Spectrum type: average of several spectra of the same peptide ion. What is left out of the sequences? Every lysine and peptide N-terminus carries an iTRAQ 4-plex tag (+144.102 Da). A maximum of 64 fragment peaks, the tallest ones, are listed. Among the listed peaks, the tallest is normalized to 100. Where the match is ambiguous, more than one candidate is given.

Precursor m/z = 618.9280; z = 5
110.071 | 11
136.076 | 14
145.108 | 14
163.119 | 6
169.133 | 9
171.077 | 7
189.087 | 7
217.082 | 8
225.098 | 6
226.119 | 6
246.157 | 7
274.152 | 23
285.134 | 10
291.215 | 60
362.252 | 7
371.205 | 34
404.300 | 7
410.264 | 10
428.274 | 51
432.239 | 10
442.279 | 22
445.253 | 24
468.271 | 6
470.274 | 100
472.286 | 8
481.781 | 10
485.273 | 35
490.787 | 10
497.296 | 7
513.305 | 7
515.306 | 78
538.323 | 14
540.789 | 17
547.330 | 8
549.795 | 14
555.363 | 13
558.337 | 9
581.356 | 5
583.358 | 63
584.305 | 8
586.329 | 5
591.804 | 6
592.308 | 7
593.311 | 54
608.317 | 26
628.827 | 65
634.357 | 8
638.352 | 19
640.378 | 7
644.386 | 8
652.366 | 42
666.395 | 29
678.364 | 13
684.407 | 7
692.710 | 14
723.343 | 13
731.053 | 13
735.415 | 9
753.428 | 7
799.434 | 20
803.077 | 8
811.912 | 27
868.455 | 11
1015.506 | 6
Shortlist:
1) EPVLTSEDYGKDLVASEGLFHSHK 99%
Modifications: only the fixed ones; Calculated mass: 3089.6035 Da; Explained intensity: 86%; Cleavages seen: 19 of 23; Stretches of unproven order: S6-E7, G10-D12, G18-L19
Explained peaks: [(110.071, "immonium H"), (136.076, "immonium Y"), (145.108, "tag ion"), (171.077, "internal TS-H2O"), (189.087, "internal TS"), (217.082, "internal SE"), (225.098, "internal HS"), (246.157, "a1"), (274.152, "b1"), (285.134, "internal FH"), (291.215, "y1"), (371.205, "b2"), (410.264, "y2-H2O"), (428.274, "y2"), (442.279, "a3"), (445.253, "internal GKD"), (470.274, "b3"), (485.273, "y7 2+"), (497.296, "y3-H2O"), (515.306, "y3"), (540.789, "y8-H2O 2+"), (549.795, "y8 2+"), (555.363, "a4"), (558.337, "internal GKDL"), (583.358, "b4"), (584.305, "y9-H2O 2+"), (593.311, "y9 2+"), (608.317, "internal DYGK"), (628.827, "y10 2+"), (634.357, "y4-H2O"), (638.352, "y15 3+"), (652.366, "y4"), (666.395, "b5-H2O"), (678.364, "y11 2+"), (684.407, "b5"), (692.710, "y16 3+"), (731.053, "y17 3+"), (753.428, "b6-H2O"), (799.434, "y5"), (803.077, "y19 3+"), (811.912, "b12 2+"), (868.455, "b13 2+"), (1015.506, "b8")]

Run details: The biological source of the sample is Plasmodium falciparum. Fragmentation was done with HCD.